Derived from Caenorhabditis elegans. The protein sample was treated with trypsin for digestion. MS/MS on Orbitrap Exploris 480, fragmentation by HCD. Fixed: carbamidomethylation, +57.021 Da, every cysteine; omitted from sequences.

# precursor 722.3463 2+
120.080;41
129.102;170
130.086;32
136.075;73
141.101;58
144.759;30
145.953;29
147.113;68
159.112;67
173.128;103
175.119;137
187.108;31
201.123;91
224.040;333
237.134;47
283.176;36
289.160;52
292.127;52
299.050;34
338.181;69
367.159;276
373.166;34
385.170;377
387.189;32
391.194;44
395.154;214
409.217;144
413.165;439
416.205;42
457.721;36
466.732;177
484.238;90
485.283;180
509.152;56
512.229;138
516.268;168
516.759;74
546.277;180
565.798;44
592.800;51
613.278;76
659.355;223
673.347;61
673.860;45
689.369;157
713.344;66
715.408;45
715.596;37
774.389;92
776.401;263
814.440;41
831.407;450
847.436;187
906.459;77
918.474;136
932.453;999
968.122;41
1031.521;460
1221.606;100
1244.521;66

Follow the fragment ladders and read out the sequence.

The neutral mass is 1442.678 Da for the 2+ precursor at m/z 722.3463.

y-ion ladder, read starting at the C-terminus, from H2O plus a proton (19.018):
y1 175.119: +156.101 = R
y2 338.181: +163.062 = Y
y3 409.217: +71.036 = A
y4 546.277: +137.060 = H
y5 659.355: +113.078 = L/I
y6 774.389: +115.034 = D
y7 831.407: +57.018 = G
y8 932.453: +101.046 = T
y9 1031.521: +99.068 = V
What is left from the last y ion to MH+: 412.16 = residues not identified by this step

b ladder (N-terminus first), start = proton (1.007):
b? 413.165: +412.158 = residues not identified by this step
b? 512.229: +99.064 = V
b? 613.278: +101.049 = T

Putting the steps together: [412.158 Da]VTGDLHAYR. This is not a full sequence. Each L may be isoleucine.

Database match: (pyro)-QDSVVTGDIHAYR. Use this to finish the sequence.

- (pyro)-QDSV: calculated 412.159, observed 412.158
Total: 1442.679 Da calculated, 1442.678 Da from the precursor.

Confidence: near certain, 99%
Identified fragments:
y1 175.119
y2 338.181
y3 409.217
y4 546.277
y5 659.355
y6 774.389
y7 831.407
y7^2+ 416.205
y8 932.453
y8^2+ 466.732
y9 1031.521
y9^2+ 516.268
y10^2+ 565.798
b4 413.165
b5 512.229
b6 613.278
y8-18^2+ 457.721
b4-18 395.154
a4 385.170
a5 484.238
prec-18^2+ 713.344
int SV-28 159.112
int VT-28 173.128
int SV 187.108
int VT 201.123
imm. Y 136.075